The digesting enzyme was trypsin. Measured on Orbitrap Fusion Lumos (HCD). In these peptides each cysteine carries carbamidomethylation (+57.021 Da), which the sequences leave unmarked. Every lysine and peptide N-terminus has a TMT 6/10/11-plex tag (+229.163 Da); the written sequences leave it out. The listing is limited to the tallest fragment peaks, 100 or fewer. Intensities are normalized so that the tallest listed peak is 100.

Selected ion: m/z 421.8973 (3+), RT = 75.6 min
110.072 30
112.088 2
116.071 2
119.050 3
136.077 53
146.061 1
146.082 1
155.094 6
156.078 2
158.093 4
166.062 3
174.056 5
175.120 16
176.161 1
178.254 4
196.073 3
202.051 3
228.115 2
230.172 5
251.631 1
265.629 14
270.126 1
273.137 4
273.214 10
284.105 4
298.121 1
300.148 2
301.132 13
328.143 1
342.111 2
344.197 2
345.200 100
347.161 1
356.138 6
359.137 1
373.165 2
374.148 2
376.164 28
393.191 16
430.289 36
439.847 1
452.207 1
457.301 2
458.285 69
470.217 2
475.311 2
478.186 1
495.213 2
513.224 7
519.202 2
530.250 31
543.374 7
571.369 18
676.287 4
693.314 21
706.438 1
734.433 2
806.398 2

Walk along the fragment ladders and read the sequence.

For the precursor at m/z 421.8973 in charge state 3+, the neutral mass is 1262.670 Da.

y-ion series, C-terminus onward, starting at 19.018 (water plus a proton):
y1 175.120: +156.102 = R
y(n) 393.191: +218.071 = a mass that would fit A + M(+15.99), or M + S
y(n) 530.250: +137.059 = H
y(n) 693.314: +163.064 = Y
y(n) 806.398: +113.084 = L/I
Last y ion to MH+: 457.28 = a mass that would fit D + L/I, or E + V, after taking off the terminal +229.16

b ions, from the N-terminus, starting at a proton (1.007):
b1 345.200: +344.193 = D with the terminal +229.16
b2 458.285: +113.085 = L/I
b3 571.369: +113.084 = L/I
b4 734.433: +163.064 = Y
(MH+ - H2O) less the final b ion: 511.23 = a gap of unknown composition

Reading, N- to C-terminus: DLLYH[gap 218.071]R (unresolved stretches are given as masses). Each L may be isoleucine.

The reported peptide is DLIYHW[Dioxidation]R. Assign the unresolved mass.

W[Dioxidation] accounts for the 218.071 gap (calc. 218.069).
Its calculated mass is 1262.661 Da, and the precursor gives 1262.670.

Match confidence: strong, 90%
Ion assignments:
110.072: imm H
112.088: imm R-17
136.077: imm Y
158.093: y1-17
175.120: y1
230.172: intact tag
265.629: y3^2
273.137: YH-28 internal
301.132: YH internal
328.143: HW[Dioxidation]-28 internal
345.200: b1
347.161: y4^2
356.138: HW[Dioxidation] internal
376.164: y2-17
393.191: y2
430.289: a2
458.285: b2
513.224: y3-17
519.202: YHW[Dioxidation] internal
530.250: y3
543.374: a3
571.369: b3
676.287: y4-17
693.314: y4
706.438: a4
734.433: b4
806.398: y5